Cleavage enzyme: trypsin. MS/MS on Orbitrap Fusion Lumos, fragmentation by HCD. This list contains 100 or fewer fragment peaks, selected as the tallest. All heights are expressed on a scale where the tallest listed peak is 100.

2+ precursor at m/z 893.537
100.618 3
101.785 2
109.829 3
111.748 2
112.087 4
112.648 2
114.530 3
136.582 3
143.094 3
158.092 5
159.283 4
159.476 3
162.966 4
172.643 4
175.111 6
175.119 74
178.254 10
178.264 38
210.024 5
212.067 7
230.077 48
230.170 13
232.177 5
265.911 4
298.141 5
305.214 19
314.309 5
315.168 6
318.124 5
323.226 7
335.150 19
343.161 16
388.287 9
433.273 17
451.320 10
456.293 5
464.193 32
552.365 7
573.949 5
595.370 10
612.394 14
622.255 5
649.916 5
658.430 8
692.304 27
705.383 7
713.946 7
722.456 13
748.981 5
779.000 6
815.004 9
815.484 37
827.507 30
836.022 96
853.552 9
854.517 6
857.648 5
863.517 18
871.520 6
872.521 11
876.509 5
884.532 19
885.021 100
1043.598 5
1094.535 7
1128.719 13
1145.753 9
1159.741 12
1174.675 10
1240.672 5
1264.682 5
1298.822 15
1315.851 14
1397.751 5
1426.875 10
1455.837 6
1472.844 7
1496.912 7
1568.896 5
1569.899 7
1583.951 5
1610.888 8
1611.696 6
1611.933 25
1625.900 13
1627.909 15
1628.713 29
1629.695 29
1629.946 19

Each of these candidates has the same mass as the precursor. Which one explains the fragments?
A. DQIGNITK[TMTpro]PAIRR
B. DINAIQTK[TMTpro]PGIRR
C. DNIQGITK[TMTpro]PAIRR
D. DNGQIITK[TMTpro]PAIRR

Choice C, DNIQGITK[TMTpro]PAIRR.

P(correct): 99%
Identified fragments: 112.087 [imm R-NH3], 158.092 [y(1)-NH3], 175.119 [y(1)], 212.067 [b(2)-H2O], 230.077 [b(2)], 305.214 [whole tag], 315.168 [a(3)], 343.161 [b(3)], 595.370 [y(5)-NH3], 612.394 [y(5)], 649.916 [y(9)-NH3(2+)], 658.430 [y(9)(2+)], 713.946 [y(10)-NH3(2+)], 722.456 [y(10)(2+)], 779.000 [y(11)(2+)], 827.507 [y(12)-NH3(2+)], 836.022 [y(12)(2+)], 884.532 [precursor-H2O(2+)], 885.021 [precursor-NH3(2+)], 1128.719 [y(7)-NH3], 1145.753 [y(7)], 1174.675 [b(8)], 1298.822 [y(9)-NH3], 1315.851 [y(9)], 1426.875 [y(10)-NH3], 1455.837 [b(11)]